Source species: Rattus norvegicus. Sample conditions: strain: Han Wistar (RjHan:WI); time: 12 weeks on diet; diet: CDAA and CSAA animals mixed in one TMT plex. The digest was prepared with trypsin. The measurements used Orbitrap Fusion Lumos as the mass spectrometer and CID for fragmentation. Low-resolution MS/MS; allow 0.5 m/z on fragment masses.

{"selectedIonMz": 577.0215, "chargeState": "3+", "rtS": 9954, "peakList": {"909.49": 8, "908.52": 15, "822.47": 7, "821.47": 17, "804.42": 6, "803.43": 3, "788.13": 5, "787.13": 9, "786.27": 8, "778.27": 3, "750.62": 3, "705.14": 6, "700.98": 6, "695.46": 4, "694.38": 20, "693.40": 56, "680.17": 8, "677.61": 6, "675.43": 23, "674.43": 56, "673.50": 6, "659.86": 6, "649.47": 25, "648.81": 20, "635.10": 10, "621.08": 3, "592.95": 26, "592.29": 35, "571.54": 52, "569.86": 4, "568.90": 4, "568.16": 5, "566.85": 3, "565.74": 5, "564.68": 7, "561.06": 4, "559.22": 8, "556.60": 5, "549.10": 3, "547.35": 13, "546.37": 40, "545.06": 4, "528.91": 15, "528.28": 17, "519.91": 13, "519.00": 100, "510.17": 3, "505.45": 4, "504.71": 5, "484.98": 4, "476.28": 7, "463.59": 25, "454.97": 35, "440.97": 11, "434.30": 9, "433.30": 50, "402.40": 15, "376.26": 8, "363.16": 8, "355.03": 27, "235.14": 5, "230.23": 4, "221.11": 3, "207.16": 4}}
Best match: (+229.16)-VFVVPHQFIGK(+229.16) (0.99)
PTMs: a TMT 6/10/11-plex tag on the N-terminus and a TMT 6/10/11-plex tag on K11 | Molecular formula: C79[13C]8H135N17[15N]2O17 | Calculated mass: 1728.0492 Da | Precursor error: -3.8 ppm | Explained intensity: 55% | Source protein: Glycerol-3-phosphate dehydrogenase [NAD(+)], cytoplasmic (Gpd1, O35077) | Protein positions: 90-100 | Taxon: Rattus norvegicus | Observed mass: 1728.043 Da
Ions assigned: {"519.00": "b7²⁺", "693.40": "y4", "674.43": "b4", "433.30": "y2", "546.37": "y3", "592.29": "b8²⁺", "454.97": "b6²⁺", "694.38": "y4 M+1", "648.81": "b9²⁺", "821.47": "y5", "528.28": "y7²⁺ or y3-H2O", "908.52": "b6", "434.30": "y2 M+1", "376.26": "y1", "909.49": "b6 M+1", "476.28": "b2", "822.47": "y5 M+1", "804.42": "y5-NH3", "700.98": "y10²⁺"}